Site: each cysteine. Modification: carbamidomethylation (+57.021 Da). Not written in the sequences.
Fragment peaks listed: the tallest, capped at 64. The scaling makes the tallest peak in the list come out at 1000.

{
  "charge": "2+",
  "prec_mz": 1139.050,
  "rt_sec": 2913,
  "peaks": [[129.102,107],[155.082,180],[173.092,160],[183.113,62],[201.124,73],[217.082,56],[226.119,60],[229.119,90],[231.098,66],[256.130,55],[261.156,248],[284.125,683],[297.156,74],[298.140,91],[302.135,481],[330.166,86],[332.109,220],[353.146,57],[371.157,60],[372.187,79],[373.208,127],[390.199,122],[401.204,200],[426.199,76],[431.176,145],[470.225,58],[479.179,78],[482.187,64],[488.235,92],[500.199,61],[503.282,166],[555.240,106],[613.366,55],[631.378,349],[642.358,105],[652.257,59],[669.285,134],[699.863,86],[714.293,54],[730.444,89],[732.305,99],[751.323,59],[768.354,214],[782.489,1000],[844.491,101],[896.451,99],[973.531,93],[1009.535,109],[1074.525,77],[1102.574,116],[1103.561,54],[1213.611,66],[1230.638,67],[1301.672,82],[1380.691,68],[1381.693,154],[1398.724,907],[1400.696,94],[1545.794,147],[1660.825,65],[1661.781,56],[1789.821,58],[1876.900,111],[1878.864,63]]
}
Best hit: ATEVSEDFPAQEENVKLENK, near certain
Intensity explained: 71%
Source protein: Protein C-mannosyl-transferase DPY19L3 (DPY19L3, Q6ZPD9)
Residues: 12-31
Measured neutral mass: 2276.085 Da
Peak assignments:
- 261.156: y2
- 390.199: y3
- 503.282: y4
- 631.378: y5
- 730.444: y6
- 844.491: y7
- 973.531: y8
- 1102.574: y9
- 1230.638: y10
- 1301.672: y11
- 1398.724: y12
- 699.863: y12++
- 1545.794: y13
- 1660.825: y14
- 1876.900: y16
- 173.092: b2
- 302.135: b3
- 401.204: b4
- 488.235: b5
- 732.305: b7
- 129.102: y1-H2O
- 372.187: y3-H2O
- 613.366: y5-H2O
- 1213.611: y10-NH3
- 1381.693: y12-NH3
- 155.082: b2-H2O
- 284.125: b3-H2O
- 470.225: b5-H2O
- 714.293: b7-H2O
- 373.208: a4
- 201.124: EV-CO internal
- 217.082: SE internal
- 229.119: EV internal
- 231.098: TE internal
- 297.156: PAQ internal
- 330.166: TEV internal
- 332.109: SED internal
- 426.199: PAQE internal
- 431.176: VSED internal
- 479.179: SEDF internal
- 555.240: PAQEE internal
- 669.285: PAQEEN internal

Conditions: The sample was prepared from Homo sapiens. Digestion protease: trypsin. Precursors were fragmented using HCD.